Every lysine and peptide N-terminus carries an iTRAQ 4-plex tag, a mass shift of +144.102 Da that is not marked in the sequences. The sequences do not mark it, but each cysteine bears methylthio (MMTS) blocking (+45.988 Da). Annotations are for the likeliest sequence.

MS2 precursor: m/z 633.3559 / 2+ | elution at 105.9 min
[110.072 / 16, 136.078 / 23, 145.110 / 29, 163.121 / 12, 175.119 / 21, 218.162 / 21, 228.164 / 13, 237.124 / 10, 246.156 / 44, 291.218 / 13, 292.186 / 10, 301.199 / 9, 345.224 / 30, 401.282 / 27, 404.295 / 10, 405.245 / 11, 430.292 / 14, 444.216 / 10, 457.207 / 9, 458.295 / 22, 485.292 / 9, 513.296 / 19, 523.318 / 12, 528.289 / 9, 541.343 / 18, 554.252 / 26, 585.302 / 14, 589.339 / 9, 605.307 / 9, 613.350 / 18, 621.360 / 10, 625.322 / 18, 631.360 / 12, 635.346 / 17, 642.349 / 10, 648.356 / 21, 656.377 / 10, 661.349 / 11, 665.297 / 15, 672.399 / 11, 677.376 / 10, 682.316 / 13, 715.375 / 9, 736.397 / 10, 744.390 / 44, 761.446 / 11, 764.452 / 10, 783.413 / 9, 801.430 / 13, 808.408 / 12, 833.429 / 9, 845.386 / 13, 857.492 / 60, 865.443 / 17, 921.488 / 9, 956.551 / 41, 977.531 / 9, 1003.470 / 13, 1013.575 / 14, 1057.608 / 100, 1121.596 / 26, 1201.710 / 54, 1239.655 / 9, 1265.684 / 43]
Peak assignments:
y7-CH4SO	857.492
b1	246.156
b2	345.224
intact tag	145.110
y3	401.282
y1	175.119
a1	218.162
y4-NH3	513.296
b6	865.443
b6-CH4SO	801.430
y6	808.408
y5	677.376
b5	736.397
b4	589.339
y7	921.488
Interpretation: TVLMM(+15.99)ELIR
Certainty: probable
Other contenders: TVLM(+15.99)MELIR (unlikely)
Mass error: -2.6 ppm
Bond coverage: 7 of 8
From protein: ATP synthase subunit beta (atpD, A0A2W1K1F3)
Species: Acidithiobacillus ferrooxidans
Order not fixed by the main ion series: none

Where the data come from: The sample material stems from Acidithiobacillus ferrooxidans ATCC 53993. Sample conditions: strain: ATCC 53993; material: cells; itraq mix: control (114), adapted to 100 mM CdSO4 (115), 60 min shock in 75 mM CdSO4 (116). The protease here was trypsin. The spectra were recorded on TripleTOF 5600.